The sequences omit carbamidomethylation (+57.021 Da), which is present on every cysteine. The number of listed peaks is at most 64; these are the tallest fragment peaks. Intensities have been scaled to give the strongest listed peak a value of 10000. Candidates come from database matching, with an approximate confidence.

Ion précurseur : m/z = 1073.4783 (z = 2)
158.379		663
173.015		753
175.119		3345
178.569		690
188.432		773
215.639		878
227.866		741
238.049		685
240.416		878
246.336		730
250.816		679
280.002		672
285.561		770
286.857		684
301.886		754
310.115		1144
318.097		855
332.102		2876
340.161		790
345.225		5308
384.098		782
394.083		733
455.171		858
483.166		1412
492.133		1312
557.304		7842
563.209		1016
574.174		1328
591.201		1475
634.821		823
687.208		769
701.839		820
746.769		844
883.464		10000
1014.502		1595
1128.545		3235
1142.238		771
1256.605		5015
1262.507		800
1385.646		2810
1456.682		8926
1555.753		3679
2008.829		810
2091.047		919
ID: NGCCVVAEGANMPTQPDAVR, probability 99%
Chemical formula: C85H140N28O31S3; Intensity explained: 72%; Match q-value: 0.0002; Order taken from the database: N1-C3, G9-A10, P13-Q15, P16-D17, A18-V19
Peak assignments: {"883.464": "y_8", "1456.682": "y_14", "557.304": "y_5", "345.225": "y_3", "1256.605": "y_12", "1555.753": "y_15", "175.119": "y_1", "1128.545": "y_10", "332.102": "b_3", "1385.646": "y_13", "1014.502": "y_9", "591.201": "b_5", "574.174": "b_5-NH3", "492.133": "b_4", "563.209": "a_5"}

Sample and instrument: The protease here was trypsin. Run on Q Exactive.